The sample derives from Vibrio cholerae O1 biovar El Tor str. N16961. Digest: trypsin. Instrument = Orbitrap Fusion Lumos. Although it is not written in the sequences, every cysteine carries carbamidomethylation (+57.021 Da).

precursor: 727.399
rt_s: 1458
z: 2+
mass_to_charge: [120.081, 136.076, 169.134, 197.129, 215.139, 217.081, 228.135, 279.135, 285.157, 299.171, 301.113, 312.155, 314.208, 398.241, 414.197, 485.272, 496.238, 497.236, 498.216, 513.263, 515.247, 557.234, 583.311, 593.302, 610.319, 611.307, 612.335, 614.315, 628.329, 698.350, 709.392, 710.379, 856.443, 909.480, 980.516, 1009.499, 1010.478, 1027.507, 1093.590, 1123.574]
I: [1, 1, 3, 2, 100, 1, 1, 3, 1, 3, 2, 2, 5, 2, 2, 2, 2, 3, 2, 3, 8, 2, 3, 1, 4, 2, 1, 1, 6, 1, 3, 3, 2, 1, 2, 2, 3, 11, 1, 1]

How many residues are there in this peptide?
Residues: 14.

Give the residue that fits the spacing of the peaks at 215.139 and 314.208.
For a gap of 99.069, the match is valine (V), with residue mass 99.068.

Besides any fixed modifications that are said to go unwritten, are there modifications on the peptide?
No, none to report.

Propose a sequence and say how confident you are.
{"DTINALVENGIVPV": "very strong, 99%"}

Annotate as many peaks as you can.
215.139 [y2] | 314.208 [y3] | 217.081 [b2] | 515.247 [b5] | 628.329 [b6] | 856.443 [b8] | 1027.507 [b10] | 197.129 [y2-18] | 312.155 [b3-18] | 497.236 [b5-18] | 498.216 [b5-17] | 610.319 [b6-18] | 611.307 [b6-17] | 709.392 [b7-18] | 710.379 [b7-17] | 1009.499 [b10-18] | 1010.478 [b10-17] | 1123.574 [b11-17] | 228.135 [int(IN)] | 285.157 [int(NGI)] | 299.171 [int(INA)] | 301.113 [int(ENG)] | 398.241 [int(NALV)] | 414.197 [int(ENGI)]

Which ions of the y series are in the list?
y2 and y3.

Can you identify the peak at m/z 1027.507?
m/z 1027.507 is due to b10, that is, the first 10 residues (DTINALVENG), charge 1+.

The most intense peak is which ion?
For m/z 215.139, the assignment is y2: the last 2 residues (PV), charge 1+.